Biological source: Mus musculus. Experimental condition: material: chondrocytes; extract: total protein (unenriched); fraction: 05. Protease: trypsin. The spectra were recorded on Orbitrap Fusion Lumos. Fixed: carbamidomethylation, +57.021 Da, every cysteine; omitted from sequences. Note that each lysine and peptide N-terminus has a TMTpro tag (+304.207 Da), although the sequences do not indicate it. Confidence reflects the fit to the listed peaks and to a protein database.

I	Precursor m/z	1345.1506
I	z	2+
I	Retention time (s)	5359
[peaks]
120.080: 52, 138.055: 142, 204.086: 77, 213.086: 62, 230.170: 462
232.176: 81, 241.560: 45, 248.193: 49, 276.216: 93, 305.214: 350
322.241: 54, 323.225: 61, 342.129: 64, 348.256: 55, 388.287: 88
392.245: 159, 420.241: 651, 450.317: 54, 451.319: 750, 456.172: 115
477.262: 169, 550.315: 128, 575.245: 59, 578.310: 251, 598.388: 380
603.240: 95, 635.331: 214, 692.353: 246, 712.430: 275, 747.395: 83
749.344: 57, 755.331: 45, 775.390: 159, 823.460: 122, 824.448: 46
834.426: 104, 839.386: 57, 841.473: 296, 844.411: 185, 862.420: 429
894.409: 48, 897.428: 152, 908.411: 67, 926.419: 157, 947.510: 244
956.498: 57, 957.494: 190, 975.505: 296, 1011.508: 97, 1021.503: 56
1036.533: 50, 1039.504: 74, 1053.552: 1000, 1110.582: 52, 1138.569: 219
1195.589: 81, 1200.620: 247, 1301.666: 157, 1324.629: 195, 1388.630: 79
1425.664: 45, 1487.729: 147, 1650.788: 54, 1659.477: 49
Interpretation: DGTGGM[+15.9949]SIYGETFPDENFK
Match confidence: 0.99
PTMs: oxidation on M6
Bond coverage: 17 of 18
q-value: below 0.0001
Fragment annotation:
Imm-F: 120.08
int(PD): 213.09
tag ion: 305.21
int(PDE): 342.13
a(1): 392.25
b(1): 420.24
y(1): 451.32
int(PDEN): 456.17
b(2): 477.26
a(3): 550.32
b(3): 578.31
y(2): 598.39
int(PDENF): 603.24
b(4): 635.33
b(5): 692.35
y(3): 712.43
b(6)-CH4SO: 775.39
y(4)-H2O: 823.46
y(4)-NH3: 824.45
b(6): 839.39
y(4): 841.47
b(7)-CH4SO: 862.42
b(7)-H2O: 908.41
b(7): 926.42
y(5): 956.50
b(8)-CH4SO: 975.51
a(8): 1011.51
y(6)-NH3: 1036.53
b(8): 1039.50
y(6): 1053.55
b(9)-CH4SO: 1138.57
b(10)-CH4SO: 1195.59
y(7): 1200.62
y(8): 1301.67
b(11)-CH4SO: 1324.63
b(11): 1388.63
y(10): 1487.73
y(11): 1650.79